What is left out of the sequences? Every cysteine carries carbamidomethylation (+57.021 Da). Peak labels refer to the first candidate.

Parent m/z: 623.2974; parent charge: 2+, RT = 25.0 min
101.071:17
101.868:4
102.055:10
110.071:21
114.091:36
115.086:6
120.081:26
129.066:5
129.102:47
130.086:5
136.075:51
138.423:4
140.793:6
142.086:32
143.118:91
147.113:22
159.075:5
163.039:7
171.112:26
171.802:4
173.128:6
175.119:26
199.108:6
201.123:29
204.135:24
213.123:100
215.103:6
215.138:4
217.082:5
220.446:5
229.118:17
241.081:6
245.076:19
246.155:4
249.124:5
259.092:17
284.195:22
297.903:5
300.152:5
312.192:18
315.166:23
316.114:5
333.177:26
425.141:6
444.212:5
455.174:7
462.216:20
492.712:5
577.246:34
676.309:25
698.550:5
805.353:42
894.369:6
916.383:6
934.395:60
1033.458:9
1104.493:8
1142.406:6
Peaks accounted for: 147.113 is y1 +K, 204.135 is y2 +G, 333.177 is y3 +E, 462.216 is y4 +E, 577.246 is y5 +D, 676.309 is y6 +V, 805.353 is y7 +E, 934.395 is y8 +E, 1033.458 is y9 +V, 1104.493 is y10 +A, 142.086 is b1 +[+42.0106]-V, 213.123 is b2 +A, 312.192 is b3 +V, 129.102 is y1-H2O, 130.086 is y1-NH3, 315.166 is y3-H2O, 444.212 is y4-H2O, 916.383 is y8-H2O, 114.091 is a1, 284.195 is a3, 143.118 is int AV-CO, 171.112 is int AV, 201.123 is int VE-CO, 215.103 is int VD, 217.082 is int DE-CO, 229.118 is int VE, 241.081 is int EE-H2O, 245.076 is int DE, 259.092 is int EE, 300.152 is int AVE, 316.114 is int EEG, 102.055 is Imm-E
Possible peptides:
1. [+42.0106]-VAVEEVDEEGK (near certain)
Molecular formula: C52H84N12O23; Theoretical neutral mass: 1244.5772 Da; Error: +2.4 ppm; From protein: Prelamin-A/C (LMNA, P02545); Position in protein: 440-450; Species: Homo sapiens; Neutral mass: 1244.580 Da

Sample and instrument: The biological material was derived from Homo sapiens. Recorded for this sample: run type: fraction series; material: post-mortem brain tissue; clinical group: dementia; fraction: ERLIC fraction 21. The digest was prepared with trypsin. Fragmentation used: HCD.